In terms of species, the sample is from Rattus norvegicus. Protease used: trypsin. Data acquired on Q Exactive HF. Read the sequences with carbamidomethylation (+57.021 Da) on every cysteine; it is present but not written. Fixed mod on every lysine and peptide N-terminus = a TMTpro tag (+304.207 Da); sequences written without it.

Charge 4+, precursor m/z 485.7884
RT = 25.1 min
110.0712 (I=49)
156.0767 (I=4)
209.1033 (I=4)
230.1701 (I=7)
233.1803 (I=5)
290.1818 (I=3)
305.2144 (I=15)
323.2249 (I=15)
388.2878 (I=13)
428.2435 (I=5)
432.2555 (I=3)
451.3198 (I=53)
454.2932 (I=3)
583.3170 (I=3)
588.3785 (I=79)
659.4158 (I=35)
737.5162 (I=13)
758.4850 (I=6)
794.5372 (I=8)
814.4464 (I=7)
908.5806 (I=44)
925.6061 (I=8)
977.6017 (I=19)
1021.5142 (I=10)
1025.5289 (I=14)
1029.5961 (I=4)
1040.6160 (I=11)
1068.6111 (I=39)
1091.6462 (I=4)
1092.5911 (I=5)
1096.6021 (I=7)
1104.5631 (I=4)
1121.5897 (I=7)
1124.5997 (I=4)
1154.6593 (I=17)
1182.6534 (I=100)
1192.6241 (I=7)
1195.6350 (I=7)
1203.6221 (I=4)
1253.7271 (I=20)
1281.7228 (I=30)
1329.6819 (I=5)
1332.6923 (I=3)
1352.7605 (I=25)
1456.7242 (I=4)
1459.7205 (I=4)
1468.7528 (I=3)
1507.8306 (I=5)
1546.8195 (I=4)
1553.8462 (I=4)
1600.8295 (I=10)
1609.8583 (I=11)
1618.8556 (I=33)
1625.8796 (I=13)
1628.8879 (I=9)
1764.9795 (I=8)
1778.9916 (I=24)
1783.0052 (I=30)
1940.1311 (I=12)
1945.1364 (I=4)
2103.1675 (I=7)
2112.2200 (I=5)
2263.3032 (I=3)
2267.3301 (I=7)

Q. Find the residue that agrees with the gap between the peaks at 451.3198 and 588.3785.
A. A residue mass of 137.0589, that of histidine (H), matches the observed gap of 137.0587.

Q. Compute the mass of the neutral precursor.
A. 1939.124 Da. Working: subtract the proton mass 1.00728 from the m/z, then multiply by 4.

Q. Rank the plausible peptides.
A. KGNCNVAHK (prob. 0.99)

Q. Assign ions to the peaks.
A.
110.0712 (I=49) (H immonium)
156.0767 (I=4) (?)
209.1033 (I=4) (AH internal)
230.1701 (I=7) (?)
233.1803 (I=5) (?)
290.1818 (I=3) (?)
305.2144 (I=15) (cleaved tag)
323.2249 (I=15) (?)
388.2878 (I=13) (?)
428.2435 (I=5) (?)
432.2555 (I=3) (?)
451.3198 (I=53) (y1)
454.2932 (I=3) (?)
583.3170 (I=3) (b5-NH3^2)
588.3785 (I=79) (y2)
659.4158 (I=35) (y3)
737.5162 (I=13) (b1)
758.4850 (I=6) (y4)
794.5372 (I=8) (b2)
814.4464 (I=7) (?)
908.5806 (I=44) (b3)
925.6061 (I=8) (?)
977.6017 (I=19) (?)
1021.5142 (I=10) (?)
1025.5289 (I=14) (?)
1029.5961 (I=4) (?)
1040.6160 (I=11) (a4)
1068.6111 (I=39) (b4)
1091.6462 (I=4) (?)
1092.5911 (I=5) (?)
1096.6021 (I=7) (?)
1104.5631 (I=4) (?)
1121.5897 (I=7) (?)
1124.5997 (I=4) (?)
1154.6593 (I=17) (a5)
1182.6534 (I=100) (b5)
1192.6241 (I=7) (?)
1195.6350 (I=7) (?)
1203.6221 (I=4) (y8)
1253.7271 (I=20) (a6)
1281.7228 (I=30) (b6)
1329.6819 (I=5) (?)
1332.6923 (I=3) (?)
1352.7605 (I=25) (b7)
1456.7242 (I=4) (?)
1459.7205 (I=4) (?)
1468.7528 (I=3) (?)
1507.8306 (I=5) (?)
1546.8195 (I=4) (?)
1553.8462 (I=4) (?)
1600.8295 (I=10) (?)
1609.8583 (I=11) (?)
1618.8556 (I=33) (?)
1625.8796 (I=13) (?)
1628.8879 (I=9) (?)
1764.9795 (I=8) (?)
1778.9916 (I=24) (?)
1783.0052 (I=30) (?)
1940.1311 (I=12) (prec)
1945.1364 (I=4) (?)
2103.1675 (I=7) (?)
2112.2200 (I=5) (?)
2263.3032 (I=3) (?)
2267.3301 (I=7) (?)